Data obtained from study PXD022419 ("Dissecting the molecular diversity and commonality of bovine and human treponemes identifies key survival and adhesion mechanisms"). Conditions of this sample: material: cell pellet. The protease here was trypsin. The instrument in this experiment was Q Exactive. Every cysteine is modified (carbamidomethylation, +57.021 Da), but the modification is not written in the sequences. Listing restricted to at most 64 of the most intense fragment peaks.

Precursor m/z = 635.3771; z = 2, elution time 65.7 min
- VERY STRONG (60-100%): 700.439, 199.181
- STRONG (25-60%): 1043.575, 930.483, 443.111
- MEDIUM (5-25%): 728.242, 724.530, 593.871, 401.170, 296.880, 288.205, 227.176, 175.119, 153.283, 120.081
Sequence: ILIDDGLIELR
Estimated confidence: 99%
PTMs: none
Elemental formula: C57H100N14O18
Theoretical neutral mass: 1268.7340 Da
Precursor error: +4.4 ppm
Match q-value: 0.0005
Protein match: Pyruvate kinase (HMPREF9195_00293, A0AA87NN21)
Residues whose order the peaks leave open: G6-E9
Peak labels: y1 = 175.119 | a2 = 199.181 | b2 = 227.176 | y2 = 288.205 | int IDDG = 401.170 | y6 = 700.439 | y8 = 930.483 | y9 = 1043.575